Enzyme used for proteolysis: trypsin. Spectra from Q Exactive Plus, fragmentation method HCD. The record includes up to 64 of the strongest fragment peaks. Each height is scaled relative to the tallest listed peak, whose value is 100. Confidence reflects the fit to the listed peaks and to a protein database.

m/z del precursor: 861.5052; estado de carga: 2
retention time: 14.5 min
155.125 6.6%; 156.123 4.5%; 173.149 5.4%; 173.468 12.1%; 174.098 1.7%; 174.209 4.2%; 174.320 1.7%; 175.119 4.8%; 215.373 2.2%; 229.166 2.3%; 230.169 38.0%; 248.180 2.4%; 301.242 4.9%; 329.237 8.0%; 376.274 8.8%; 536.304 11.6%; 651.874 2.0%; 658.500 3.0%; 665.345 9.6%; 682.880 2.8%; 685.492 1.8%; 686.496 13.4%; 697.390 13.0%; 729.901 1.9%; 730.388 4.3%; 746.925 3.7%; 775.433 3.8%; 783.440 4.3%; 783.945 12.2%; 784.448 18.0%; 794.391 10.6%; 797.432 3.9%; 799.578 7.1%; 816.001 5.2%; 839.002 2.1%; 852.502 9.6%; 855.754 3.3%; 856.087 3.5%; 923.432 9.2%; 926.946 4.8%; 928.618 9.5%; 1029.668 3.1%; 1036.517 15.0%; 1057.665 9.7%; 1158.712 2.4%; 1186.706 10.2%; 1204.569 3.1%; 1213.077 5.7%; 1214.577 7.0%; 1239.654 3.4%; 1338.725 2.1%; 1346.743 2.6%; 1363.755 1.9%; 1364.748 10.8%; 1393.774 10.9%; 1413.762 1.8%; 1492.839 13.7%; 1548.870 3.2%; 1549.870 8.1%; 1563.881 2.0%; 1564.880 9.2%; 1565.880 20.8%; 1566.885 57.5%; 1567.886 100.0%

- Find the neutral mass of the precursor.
  1720.996 Da. Working: subtract the proton mass 1.00728 from the m/z, then multiply by 2.

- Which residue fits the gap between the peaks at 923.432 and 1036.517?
  Difference 113.085, in line with leucine or isoleucine (L/I) (residue mass 113.084).

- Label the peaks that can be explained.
  y1 +K(tmt) 376.274, y2 +C(cam) 536.304, y3 +E 665.345, y4 +E 794.391, y5 +E 923.432, y6 +L 1036.517, y7 +K(tmt) 1393.774, y7^2+ 697.390, b1 +(tmt)-V 329.237, b2 +K(tmt) 686.496, b3 +L 799.578, b4 +E 928.618, b5 +E 1057.665, b6 +E 1186.706, b7 +C(cam) 1346.743, a1 301.242, a2 658.500, a5 1029.668, a6 1158.712, precursor-H2O^2+ 852.502, intact tag 230.169

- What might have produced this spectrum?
  (tmt)-VK(tmt)LEEEC(cam)K(tmt) - near certain, 99%

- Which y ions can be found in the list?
  y1, y2, y3, y4, y5, y6 and y7.

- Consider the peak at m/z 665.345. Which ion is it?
  The signal at m/z 665.345 is annotated y3: the last 3 residues (ECK), charge 1+.